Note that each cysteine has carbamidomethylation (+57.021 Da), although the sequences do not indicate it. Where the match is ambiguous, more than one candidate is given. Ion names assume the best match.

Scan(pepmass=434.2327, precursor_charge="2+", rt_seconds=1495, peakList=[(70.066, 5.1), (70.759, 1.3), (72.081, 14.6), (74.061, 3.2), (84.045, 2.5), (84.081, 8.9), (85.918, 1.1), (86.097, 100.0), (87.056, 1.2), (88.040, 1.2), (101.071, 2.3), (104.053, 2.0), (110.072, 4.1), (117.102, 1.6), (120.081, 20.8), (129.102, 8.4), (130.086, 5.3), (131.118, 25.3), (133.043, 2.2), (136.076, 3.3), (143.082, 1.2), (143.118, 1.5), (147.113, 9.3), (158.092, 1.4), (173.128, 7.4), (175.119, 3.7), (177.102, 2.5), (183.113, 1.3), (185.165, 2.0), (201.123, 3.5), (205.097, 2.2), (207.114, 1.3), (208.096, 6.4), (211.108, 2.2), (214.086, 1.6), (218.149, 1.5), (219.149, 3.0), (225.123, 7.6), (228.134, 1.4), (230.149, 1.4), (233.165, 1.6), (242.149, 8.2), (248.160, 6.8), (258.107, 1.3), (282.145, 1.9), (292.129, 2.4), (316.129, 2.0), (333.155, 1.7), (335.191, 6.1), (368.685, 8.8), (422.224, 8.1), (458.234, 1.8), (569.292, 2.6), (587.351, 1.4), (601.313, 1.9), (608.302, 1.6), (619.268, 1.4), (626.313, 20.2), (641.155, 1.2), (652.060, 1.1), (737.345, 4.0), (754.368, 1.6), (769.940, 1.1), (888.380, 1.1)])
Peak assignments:
147.113: y1
248.160: y2
335.191: y3
422.224: y4
569.292: y5
626.313: y6
754.368: y7
242.149: b2
129.102: y1-H2O
130.086: y1-NH3
230.149: y2-H2O
608.302: y6-H2O
737.345: y7-NH3
368.685: y7-H2O^2
225.123: b2-NH3
282.145: b3-NH3
177.102: internal GF-CO
205.097: internal GF
292.129: internal GFS
333.155: internal QGF
74.061: immonium T
84.045: immonium Q-NH3
84.081: immonium K-NH3
86.097: immonium L/I
101.071: immonium Q
120.081: immonium F
Matches:
- LQGFSSTK [99%]
Precursor error: +1.2 ppm | Explained intensity: 68% | Cleavages seen: 7 of 7 | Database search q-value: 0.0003 | Neutral mass: 866.451 Da | Stretches of unproven order: none

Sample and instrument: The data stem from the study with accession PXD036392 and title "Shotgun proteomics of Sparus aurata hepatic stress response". The specimen is from Sparus aurata. The sample was digested using trypsin. Note that the instrument was Q Exactive.